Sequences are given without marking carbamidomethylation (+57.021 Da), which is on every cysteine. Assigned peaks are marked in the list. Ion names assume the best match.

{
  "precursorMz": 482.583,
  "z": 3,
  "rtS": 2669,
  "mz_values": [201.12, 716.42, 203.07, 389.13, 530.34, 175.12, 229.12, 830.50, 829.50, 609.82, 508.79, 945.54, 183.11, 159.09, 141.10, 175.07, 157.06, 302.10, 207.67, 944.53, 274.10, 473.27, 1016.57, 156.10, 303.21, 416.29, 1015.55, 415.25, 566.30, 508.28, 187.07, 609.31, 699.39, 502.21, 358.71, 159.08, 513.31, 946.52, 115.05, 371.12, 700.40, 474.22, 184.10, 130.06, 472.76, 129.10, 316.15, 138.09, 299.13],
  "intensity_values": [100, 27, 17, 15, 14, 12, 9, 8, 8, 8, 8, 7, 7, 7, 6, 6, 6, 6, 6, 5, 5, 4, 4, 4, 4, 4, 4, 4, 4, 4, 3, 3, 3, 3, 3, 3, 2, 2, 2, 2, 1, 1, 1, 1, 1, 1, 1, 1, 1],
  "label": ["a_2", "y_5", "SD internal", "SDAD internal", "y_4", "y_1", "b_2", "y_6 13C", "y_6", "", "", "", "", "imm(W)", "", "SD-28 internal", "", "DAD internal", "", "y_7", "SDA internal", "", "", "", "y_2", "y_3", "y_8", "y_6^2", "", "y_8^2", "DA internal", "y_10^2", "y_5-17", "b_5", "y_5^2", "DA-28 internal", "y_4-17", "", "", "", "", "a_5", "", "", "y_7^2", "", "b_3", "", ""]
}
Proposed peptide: DLSDADIWNLKR, very high
PTMs: none
Formula: C63H100N18O21
Calculated mass: 1444.7310 Da
Matched intensity: 79%
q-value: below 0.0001
Order taken from the database: D1-L2

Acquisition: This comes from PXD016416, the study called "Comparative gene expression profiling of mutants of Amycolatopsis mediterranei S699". organism=Amycolatopsis mediterranei S699. Experimental condition: material: cells. The digesting enzyme was trypsin. Mass spectrometer used: Q Exactive.